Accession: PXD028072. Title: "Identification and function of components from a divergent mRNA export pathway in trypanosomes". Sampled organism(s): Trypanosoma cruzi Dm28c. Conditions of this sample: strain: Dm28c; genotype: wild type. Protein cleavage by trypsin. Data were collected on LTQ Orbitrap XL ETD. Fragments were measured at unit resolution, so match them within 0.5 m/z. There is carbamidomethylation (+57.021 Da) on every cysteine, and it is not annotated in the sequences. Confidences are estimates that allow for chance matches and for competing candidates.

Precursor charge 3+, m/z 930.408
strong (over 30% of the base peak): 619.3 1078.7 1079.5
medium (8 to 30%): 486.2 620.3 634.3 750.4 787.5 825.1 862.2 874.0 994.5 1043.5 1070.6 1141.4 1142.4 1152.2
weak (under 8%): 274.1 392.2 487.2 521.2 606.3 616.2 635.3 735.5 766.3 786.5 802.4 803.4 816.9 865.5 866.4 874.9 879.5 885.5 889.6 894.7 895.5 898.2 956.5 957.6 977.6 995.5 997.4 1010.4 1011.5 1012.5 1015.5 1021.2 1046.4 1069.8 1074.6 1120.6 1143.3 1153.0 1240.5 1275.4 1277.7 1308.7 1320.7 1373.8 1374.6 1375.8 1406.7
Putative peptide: EIDEFPAQLNYDNVMDEM(ox)PFAER 0.70; or EIDEFPAQLNYDNVM(ox)DEMPFAER 0.30
Protein: Sterol 14-alpha demethylase (CYP51, Q7Z1V1) | Protein positions: 322-344
Fragment annotation (top candidate): a5 = 606.3 | b5-H2O = 616.2 | y5 = 619.3 | y5+i = 620.3 | b5 = 634.3 | b5+i = 635.3 | y12^2 = 735.5 | b7 = 802.4 | b7+i = 803.4 | y13^2 = 816.9 | b14^2 = 825.1 | y14^2 = 874.0 | y7 = 895.5 | y16^2 = 994.5 | y8 = 1010.4 | b17^2 = 1012.5 | b9 = 1043.5 | y18^2 = 1078.7 | y9 = 1141.4 | y9+i = 1142.4 | y19^2 = 1152.2 | y10 = 1240.5 | b11 = 1320.7